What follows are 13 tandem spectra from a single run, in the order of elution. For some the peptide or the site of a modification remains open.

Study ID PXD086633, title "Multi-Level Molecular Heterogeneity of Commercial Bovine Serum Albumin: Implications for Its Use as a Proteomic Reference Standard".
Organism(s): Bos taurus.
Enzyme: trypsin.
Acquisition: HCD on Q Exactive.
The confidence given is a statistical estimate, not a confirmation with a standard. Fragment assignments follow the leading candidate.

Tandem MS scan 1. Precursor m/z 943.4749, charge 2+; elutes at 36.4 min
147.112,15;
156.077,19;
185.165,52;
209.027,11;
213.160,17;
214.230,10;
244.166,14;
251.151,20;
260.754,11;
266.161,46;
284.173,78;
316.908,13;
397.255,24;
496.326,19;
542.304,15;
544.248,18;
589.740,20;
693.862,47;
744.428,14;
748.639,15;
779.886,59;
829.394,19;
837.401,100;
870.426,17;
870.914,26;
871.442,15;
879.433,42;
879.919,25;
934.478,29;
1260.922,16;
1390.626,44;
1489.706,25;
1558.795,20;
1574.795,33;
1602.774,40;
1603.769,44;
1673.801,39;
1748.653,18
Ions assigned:
147.112: y1 +K
284.173: y2 +H
397.255: y3 +L
496.326: y4 +V
693.862: y12++
779.886: y14++ +GD
1673.801: y15 +N[Deamidated]
837.401: y15++
213.160: b2 +LV
1390.626: b13
1489.706: b14 +V
1602.774: b15 +L
870.426: b16++ +H
266.161: y2-H2O
185.165: a2
1574.795: a15
934.478: p-H2O++
251.151: int. LH
1603.769: b15 iso1
Suggested sequence: LVN[Deamidated]GDTSC[Carbamidomethyl]SGRLEVLHK
Probability: 90%
Mods: deamidation on N3 and carbamidomethylation on C8
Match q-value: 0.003
Residues whose order the peaks leave open: L1-V2, G4-D5, T6-E13

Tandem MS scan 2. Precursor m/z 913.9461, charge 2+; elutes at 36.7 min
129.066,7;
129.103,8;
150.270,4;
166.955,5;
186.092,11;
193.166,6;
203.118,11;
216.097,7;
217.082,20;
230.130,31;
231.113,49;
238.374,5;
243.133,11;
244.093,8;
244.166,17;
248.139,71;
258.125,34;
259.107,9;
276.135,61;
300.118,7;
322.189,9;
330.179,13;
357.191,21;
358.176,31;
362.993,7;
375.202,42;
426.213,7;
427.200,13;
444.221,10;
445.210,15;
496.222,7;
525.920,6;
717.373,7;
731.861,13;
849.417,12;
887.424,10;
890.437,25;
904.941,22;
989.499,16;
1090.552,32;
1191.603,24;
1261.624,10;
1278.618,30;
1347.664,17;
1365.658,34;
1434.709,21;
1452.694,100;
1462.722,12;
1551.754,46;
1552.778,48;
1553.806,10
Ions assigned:
890.437: y9
989.499: y10 +V
1090.552: y11 +T
1191.603: y12 +T
1278.618: y13 +S
1365.658: y14 +S
1452.694: y15 +S
1551.754: y16 +V
276.135: b2 +QF
375.202: b3 +V
217.082: y2-H2O
1347.664: y14-H2O
258.125: b2-H2O
259.107: b2-NH3
357.191: b3-H2O
358.176: b3-NH3
444.221: b4-H2O
445.210: b4-NH3
731.861: b15-NH3++
248.139: a2
904.941: p-H2O++
216.097: int. GSA
243.133: int. IE
Suggested sequence: QFVSSSTTVNRGGSAIES
Probability: 90%
Mods: none
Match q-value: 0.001
Residues whose order the peaks leave open: Q1-F2, N10-S18

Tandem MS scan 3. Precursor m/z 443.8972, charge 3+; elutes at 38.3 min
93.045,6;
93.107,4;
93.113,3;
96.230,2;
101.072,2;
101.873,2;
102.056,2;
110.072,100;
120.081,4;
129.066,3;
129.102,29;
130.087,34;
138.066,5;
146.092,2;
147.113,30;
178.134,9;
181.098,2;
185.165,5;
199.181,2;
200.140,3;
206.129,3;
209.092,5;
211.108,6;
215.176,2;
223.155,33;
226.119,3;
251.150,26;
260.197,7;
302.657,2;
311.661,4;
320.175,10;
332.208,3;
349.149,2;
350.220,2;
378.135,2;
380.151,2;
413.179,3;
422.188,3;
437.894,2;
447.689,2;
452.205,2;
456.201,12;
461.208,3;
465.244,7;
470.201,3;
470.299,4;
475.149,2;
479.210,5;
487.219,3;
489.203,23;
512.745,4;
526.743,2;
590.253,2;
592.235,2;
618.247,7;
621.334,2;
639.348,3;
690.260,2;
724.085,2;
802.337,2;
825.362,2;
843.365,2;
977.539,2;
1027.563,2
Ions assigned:
147.113: y1 +K
260.197: y2 +I
251.150: b2 +HL
350.220: b3 +V
489.203: b4 +D[Cation:Al]
618.247: b5 +E
843.365: b7 +PQ
422.188: b7++
479.210: b8++ +N
129.102: y1-H2O
130.087: y1-NH3
470.299: y4-NH3
332.208: b3-H2O
349.149: b6-H2O++
413.179: b7-H2O++
470.201: b8-H2O++
526.743: b9-H2O++
223.155: a2
461.208: a4
590.253: a5
437.894: p-H2O+++
226.119: int. PQ
101.072: immonium Q
102.056: immonium E
110.072: immonium H
Suggested sequence: HLVDEPQNLIK, carrying an aluminium ion in place of three protons (+23.958 Da) at an undetermined site
Probability: 90%

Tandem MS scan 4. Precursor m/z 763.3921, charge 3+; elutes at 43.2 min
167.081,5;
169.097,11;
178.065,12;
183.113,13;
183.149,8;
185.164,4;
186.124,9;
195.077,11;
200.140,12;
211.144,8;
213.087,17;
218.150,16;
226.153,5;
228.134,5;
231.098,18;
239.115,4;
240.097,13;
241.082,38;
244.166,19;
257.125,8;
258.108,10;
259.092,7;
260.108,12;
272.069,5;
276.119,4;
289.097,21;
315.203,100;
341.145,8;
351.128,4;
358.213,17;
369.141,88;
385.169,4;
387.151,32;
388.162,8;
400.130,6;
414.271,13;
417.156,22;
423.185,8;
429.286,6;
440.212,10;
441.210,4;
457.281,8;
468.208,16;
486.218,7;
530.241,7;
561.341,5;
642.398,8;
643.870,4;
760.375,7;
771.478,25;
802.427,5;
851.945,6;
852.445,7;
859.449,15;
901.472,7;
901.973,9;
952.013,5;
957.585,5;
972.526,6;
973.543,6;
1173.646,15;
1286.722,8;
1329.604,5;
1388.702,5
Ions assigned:
218.150: y2 +AK
315.203: y3 +P
414.271: y4 +V
561.341: y5 +F
771.478: y7 +PI
1173.646: y11
1286.722: y12 +L
643.870: y12++
851.945: y15++ +C[Carbamidomethyl]QQ
901.472: y16++ +V
259.092: b2 +EE
387.151: b3 +Q
486.218: b4 +V
200.140: y2-H2O
241.082: b2-H2O
369.141: b3-H2O
468.208: b4-H2O
231.098: a2
169.097: int. PA
183.149: int. PI-CO
186.124: int. GK
211.144: int. PI
226.153: int. KP
228.134: int. QV
240.097: int. EQ-H2O
257.125: int. QQ
258.108: int. EQ
260.108: int. VC[Carbamidomethyl]
289.097: int. C[Carbamidomethyl]Q
358.213: int. PIF
388.162: int. VC[Carbamidomethyl]Q
417.156: int. C[Carbamidomethyl]QQ
457.281: int. PIFV
530.241: int. C[Carbamidomethyl]QQL
852.445: y15++ iso1
901.973: y16++ iso1
Suggested sequence: EEQVVC[Carbamidomethyl]QQLGC[Carbamidomethyl]GKPIFVPAK selected as M+1
Probability: 98%
Mods: carbamidomethylation on C6 and carbamidomethylation on C11
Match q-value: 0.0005
Residues whose order the peaks leave open: C6-Q8, G10-K13, P14-I15, A19-K20

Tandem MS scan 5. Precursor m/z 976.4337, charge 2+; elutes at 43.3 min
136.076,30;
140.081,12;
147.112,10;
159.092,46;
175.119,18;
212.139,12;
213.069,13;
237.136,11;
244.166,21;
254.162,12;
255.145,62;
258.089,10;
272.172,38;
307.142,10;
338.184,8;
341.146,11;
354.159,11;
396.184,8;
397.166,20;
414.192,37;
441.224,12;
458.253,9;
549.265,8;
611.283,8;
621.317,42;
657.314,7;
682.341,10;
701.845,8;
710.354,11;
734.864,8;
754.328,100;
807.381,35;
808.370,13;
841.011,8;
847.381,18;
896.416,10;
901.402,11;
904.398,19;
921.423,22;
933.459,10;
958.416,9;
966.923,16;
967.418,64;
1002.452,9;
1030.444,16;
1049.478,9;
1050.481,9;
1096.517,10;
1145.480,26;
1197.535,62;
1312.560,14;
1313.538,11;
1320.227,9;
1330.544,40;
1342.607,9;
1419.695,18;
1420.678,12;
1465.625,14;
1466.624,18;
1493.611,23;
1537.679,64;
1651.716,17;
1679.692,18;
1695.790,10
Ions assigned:
175.119: y1 +R
272.172: y2 +P
458.253: y3 +W
621.317: y4 +Y
807.381: y6 +GE
921.423: y7 +N
1197.535: y9 +FE
1312.560: y10 +D
1537.679: y12 +PQ
847.381: y13++ +R
258.089: b2 +C[Carbamidomethyl]P
414.192: b3 +R
754.328: b6 +PQD
901.402: b7 +F
1030.444: b8 +E
1330.544: b11 +NGE
1493.611: b12 +Y
1679.692: b13 +W
254.162: y2-H2O
255.145: y2-NH3
441.224: y3-NH3
904.398: y7-NH3
396.184: b3-H2O
397.166: b3-NH3
1313.538: b11-NH3
1002.452: a8
1465.625: a12
966.923: p-H2O++
967.418: p-NH3++
341.146: int. PQD
136.076: immonium Y
159.092: immonium W
1466.624: a12 iso1
Suggested sequence: C[Carbamidomethyl]PRPQDFENGEYWPR selected as M+1
Probability: 99%
Mods: carbamidomethylation on C1
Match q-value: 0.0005
Residues whose order the peaks leave open: C1-P2, P4-Q5, G10-E11

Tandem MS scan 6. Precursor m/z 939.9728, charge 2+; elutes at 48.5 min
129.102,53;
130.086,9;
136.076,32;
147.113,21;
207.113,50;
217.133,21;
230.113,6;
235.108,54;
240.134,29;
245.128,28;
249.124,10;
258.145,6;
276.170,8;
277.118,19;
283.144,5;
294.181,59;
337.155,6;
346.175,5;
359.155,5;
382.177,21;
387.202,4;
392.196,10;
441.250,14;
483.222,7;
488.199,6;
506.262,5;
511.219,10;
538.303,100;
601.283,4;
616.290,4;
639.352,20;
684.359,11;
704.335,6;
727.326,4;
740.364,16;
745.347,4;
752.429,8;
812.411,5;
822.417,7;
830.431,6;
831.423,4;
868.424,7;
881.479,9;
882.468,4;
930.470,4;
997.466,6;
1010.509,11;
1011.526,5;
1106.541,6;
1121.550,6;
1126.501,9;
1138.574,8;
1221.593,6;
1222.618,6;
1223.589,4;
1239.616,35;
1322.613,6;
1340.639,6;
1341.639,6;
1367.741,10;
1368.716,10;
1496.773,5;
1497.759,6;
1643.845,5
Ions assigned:
147.113: y1 +K
294.181: y2 +F
441.250: y3 +F
538.303: y4 +P
639.352: y5 +T
752.429: y6 +L
881.479: y7 +E
1010.509: y8 +E
1138.574: y9 +Q
1239.616: y10 +T
1367.741: y11 +K
684.359: y11++
1496.773: y12 +E
1643.845: y13 +F
822.417: y13++
235.108: b2 +AY
382.177: b3 +F
511.219: b4 +E
740.364: b6 +KT
868.424: b7 +Q
997.466: b8 +E
1126.501: b9 +E
1340.639: b11 +LT
129.102: y1-H2O
130.086: y1-NH3
276.170: y2-H2O
1121.550: y9-NH3
1222.618: y10-NH3
1221.593: b10-H2O
1322.613: b11-H2O
207.113: a2
483.222: a4
930.470: p-H2O++
217.133: int. PF-CO
230.113: int. TQ
240.134: int. EK-H2O
245.128: int. PF
249.124: int. FE-CO
258.145: int. EK
277.118: int. FE
346.175: int. TPF
359.155: int. TQE
392.196: int. PFF
488.199: int. TQEE
506.262: int. FEKT
136.076: immonium Y
1341.639: b11 iso1
Suggested sequence: AYFEKTQEELTPFFK selected as M+1
Probability: 99%
Mods: none
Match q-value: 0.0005
Residues whose order the peaks leave open: A1-Y2

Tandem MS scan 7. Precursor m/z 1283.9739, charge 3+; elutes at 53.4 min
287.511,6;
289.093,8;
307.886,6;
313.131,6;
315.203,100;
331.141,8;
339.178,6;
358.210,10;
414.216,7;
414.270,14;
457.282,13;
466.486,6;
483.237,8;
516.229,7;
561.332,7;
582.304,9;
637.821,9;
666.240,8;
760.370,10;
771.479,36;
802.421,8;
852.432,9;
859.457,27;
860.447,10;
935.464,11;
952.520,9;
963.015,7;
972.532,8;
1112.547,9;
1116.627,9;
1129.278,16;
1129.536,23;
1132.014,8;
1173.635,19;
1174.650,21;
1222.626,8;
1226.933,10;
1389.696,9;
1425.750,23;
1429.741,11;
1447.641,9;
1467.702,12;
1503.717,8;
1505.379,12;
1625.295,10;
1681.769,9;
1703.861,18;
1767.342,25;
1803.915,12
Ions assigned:
315.203: y3 +PAK
414.270: y4 +V
561.332: y5 +F
771.479: y7 +PI
1116.627: y10 +C[Carbamidomethyl]GK
1173.635: y11 +G
1703.861: y15
852.432: y15++
1429.741: y25++
414.216: b4
1767.342: b31++
339.178: b3-H2O
483.237: b5-H2O
582.304: b6-H2O
313.131: int. WGS-H2O
331.141: int. WGS
358.210: int. PIF
457.282: int. PIFV
Suggested sequence: GIWGSVC[Carbamidomethyl]DDGWAKKEEQVVC[Carbamidomethyl]QQ[Deamidated]LGC[Carbamidomethyl]GKPIFVPAK selected as M+2
Probability: 45%
Competing matches: GIWGSVC[Carbamidomethyl]DDGWAKKEEQVVC[Carbamidomethyl]Q[Deamidated]QLGC[Carbamidomethyl]GKPIFVPAK selected as M+2 (confidence 45%)

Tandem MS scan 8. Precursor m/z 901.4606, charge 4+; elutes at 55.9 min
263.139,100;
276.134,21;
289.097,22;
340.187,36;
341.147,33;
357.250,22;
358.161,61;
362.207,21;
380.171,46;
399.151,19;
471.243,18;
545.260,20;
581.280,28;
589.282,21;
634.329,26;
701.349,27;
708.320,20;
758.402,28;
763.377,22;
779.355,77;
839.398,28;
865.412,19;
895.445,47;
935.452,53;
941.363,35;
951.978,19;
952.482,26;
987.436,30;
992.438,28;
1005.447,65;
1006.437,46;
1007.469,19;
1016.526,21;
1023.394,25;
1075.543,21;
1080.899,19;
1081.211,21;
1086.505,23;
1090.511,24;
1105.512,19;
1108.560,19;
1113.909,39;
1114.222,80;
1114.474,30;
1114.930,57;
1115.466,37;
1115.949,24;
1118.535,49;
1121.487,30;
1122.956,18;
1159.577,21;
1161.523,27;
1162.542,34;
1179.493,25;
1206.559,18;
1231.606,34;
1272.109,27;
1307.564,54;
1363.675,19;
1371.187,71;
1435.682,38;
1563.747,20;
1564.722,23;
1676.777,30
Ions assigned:
634.329: y5
763.377: y6 +E
992.438: y8 +ND
1121.487: y9 +E
1307.564: y10 +W
1435.682: y11 +K
1563.747: y12 +Q
1676.777: y13 +L
895.445: y14++ +L
951.978: y15++ +I
1016.526: y16++ +E
1272.109: y21++
1371.187: y23++ +PT
1113.909: y28+++
263.139: b2 +VY
362.207: b3 +V
358.161: int. VEE
399.151: int. PEGD
471.243: int. VEEL
952.482: y15++ iso1
Suggested sequence: VYVEELKPTPEGDLEILLQKWENDEC[Carbamidomethyl]AQKK selected as M+1
Probability: 95%
Mods: carbamidomethylation on C26
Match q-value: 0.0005
Residues whose order the peaks leave open: V1-Y2, E4-K7, P8-T9, P10-L14, N23-D24, C26-K30

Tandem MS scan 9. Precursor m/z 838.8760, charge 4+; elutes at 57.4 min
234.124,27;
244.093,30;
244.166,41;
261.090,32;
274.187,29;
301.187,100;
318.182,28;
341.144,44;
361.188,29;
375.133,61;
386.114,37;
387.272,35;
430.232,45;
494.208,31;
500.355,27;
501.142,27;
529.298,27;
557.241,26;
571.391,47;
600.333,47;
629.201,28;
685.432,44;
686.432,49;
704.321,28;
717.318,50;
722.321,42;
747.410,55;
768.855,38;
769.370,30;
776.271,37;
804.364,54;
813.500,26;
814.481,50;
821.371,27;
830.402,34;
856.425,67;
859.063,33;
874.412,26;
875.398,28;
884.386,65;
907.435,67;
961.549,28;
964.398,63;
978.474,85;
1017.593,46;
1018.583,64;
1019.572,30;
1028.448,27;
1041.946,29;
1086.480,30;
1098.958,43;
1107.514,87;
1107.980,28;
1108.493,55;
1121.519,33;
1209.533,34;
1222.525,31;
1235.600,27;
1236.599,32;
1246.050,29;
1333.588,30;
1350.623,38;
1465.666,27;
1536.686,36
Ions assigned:
1028.448: y17++
1536.686: b27++
686.432: y6-NH3
875.398: y15-NH3++
Suggested sequence: C[Carbamidomethyl]DRWSGFSGGAIEC[Carbamidomethyl]ETAENTEEC[Carbamidomethyl]IAKIMK selected as M+3
Probability: 40%

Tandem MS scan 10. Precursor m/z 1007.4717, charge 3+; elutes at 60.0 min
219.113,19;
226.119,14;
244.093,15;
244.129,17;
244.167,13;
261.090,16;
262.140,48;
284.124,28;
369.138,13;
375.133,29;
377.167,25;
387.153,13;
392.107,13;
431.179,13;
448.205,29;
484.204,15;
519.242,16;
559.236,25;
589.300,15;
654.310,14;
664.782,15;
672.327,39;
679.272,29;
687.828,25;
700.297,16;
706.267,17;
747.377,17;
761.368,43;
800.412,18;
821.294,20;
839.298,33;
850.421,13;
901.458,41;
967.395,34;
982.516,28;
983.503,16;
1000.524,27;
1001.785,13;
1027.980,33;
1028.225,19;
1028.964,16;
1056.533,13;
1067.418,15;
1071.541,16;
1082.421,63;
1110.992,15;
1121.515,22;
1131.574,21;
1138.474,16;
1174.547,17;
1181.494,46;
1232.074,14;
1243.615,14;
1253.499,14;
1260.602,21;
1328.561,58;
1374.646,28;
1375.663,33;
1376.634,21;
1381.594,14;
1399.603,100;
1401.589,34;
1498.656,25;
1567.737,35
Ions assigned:
262.140: y2 +DK
377.167: y3 +D
448.205: y4 +A
519.242: y5 +A
679.272: y6 +C[Carbamidomethyl]
839.298: y7 +C[Carbamidomethyl]
967.395: y8 +K
484.204: y8++
1082.421: y9 +D
1181.494: y10 +V
1328.561: y11 +F
664.782: y11++
1399.603: y12 +A
700.297: y12++
1498.656: y13 +V
1174.547: y20++
431.179: b4
559.236: b5 +Q
672.327: b6 +L
800.412: b7 +K
901.458: b8 +T
1000.524: b9 +V
1131.574: b10 +M
1260.602: b11 +E
1374.646: b12 +N
687.828: b12++
761.368: b13++ +F
244.129: y2-H2O
821.294: y7-H2O
1381.594: y12-H2O
284.124: b3-H2O
654.310: b6-H2O
982.516: b9-H2O
983.503: b9-NH3
219.113: int. AF
244.093: int. EN
261.090: int. ME
369.138: int. EEQ-H2O
375.133: int. MEN
387.153: int. EEQ
392.107: int. C[Carbamidomethyl]C[Carbamidomethyl]A
Suggested sequence: ATEEQLKTVMENFVAFVDKC[Carbamidomethyl]C[Carbamidomethyl]AADDK selected as M+1
Probability: 99%
Mods: carbamidomethylation on C20 and carbamidomethylation on C21
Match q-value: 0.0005
Residues whose order the peaks leave open: A1-E4, D25-K26

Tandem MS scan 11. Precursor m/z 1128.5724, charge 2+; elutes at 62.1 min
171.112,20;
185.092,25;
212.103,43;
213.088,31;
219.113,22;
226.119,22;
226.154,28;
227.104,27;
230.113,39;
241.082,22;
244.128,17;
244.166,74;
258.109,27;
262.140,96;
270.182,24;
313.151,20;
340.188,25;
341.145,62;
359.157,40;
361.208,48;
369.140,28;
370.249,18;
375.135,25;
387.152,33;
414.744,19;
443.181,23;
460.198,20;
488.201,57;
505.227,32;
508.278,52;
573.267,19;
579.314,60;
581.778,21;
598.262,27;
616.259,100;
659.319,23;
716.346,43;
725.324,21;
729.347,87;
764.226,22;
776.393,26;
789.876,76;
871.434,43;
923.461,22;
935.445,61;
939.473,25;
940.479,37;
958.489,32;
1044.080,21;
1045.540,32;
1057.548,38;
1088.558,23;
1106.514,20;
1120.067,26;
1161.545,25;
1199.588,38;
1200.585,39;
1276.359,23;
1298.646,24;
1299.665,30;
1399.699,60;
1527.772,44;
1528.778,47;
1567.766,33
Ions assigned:
262.140: y2 +DK
361.208: y3 +V
508.278: y4 +F
579.314: y5 +A
1199.588: y10
1298.646: y11 +V
1399.699: y12 +T
1527.772: y13 +K
230.113: b2 +[Carbamidomethyl]-AT
359.157: b3 +E
488.201: b4 +E
616.259: b5 +Q
729.347: b6 +L
958.489: b8 +KT
1057.548: b9 +V
659.319: b11++ +ME
716.346: b12++ +N
789.876: b13++ +F
244.128: y2-H2O
212.103: b2-H2O
341.145: b3-H2O
940.479: b8-H2O
939.473: b16-H2O++
1120.067: p-NH3++
171.112: int. VA
219.113: int. AF
258.109: int. EQ
369.140: int. EEQ-H2O
370.249: int. QLK
375.135: int. MEN
387.152: int. EEQ
1200.585: y10 iso1
1528.778: y13 iso1
Suggested sequence: [Carbamidomethyl]-ATEEQLKTVMENFVAFVDK
Probability: 75%

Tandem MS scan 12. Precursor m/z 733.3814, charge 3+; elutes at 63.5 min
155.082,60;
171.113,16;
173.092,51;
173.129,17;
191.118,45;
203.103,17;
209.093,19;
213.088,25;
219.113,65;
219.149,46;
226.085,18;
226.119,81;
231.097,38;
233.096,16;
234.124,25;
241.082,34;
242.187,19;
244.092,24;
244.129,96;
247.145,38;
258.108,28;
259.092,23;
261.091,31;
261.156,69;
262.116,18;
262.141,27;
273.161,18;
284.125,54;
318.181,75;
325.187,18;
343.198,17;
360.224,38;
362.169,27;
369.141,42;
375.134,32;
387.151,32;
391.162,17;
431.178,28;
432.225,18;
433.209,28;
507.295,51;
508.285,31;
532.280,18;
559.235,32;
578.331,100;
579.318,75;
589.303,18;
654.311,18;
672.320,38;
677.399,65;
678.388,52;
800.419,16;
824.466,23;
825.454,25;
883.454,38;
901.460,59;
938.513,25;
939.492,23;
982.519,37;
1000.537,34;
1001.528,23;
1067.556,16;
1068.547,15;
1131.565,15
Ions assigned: no assignments
Suggested sequence: not identified

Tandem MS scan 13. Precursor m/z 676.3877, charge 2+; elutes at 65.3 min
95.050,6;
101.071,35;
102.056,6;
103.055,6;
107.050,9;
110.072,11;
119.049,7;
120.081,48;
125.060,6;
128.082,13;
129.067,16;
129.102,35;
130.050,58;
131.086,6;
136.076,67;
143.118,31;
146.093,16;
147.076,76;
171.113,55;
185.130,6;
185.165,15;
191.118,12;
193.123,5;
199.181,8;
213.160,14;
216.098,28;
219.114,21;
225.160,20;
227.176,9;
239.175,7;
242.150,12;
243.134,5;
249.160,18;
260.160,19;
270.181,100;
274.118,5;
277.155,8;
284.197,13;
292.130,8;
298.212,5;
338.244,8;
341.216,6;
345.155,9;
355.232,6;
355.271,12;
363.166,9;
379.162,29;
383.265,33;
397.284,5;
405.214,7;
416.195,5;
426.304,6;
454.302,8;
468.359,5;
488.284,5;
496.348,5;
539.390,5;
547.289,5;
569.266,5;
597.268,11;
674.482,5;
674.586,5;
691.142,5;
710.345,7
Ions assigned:
147.076: y1 +Q
260.160: y2 +L
171.113: b2 +GL
270.181: b3 +V
383.265: b4 +L
496.348: b5 +I
129.067: y1-H2O
130.050: y1-NH3
242.150: y2-H2O
243.134: y2-NH3
405.214: y3-H2O
143.118: a2
355.271: a4
185.130: int. IA
185.165: int. LV-CO
191.118: int. AF-CO
199.181: int. LI-CO
213.160: int. LV
216.098: int. SQ
219.114: int. AF
227.176: int. LI
249.160: int. YL-CO
277.155: int. YL
292.130: int. QY
298.212: int. LIA
345.155: int. FSQ-H2O
363.166: int. FSQ
379.162: int. SQY
397.284: int. VLIA
101.071: immonium Q
120.081: immonium F
136.076: immonium Y
Suggested sequence: GLVLIAFSQYLQ
Probability: 99%
Mods: none
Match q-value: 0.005
Residues whose order the peaks leave open: G1-L2, A6-Y10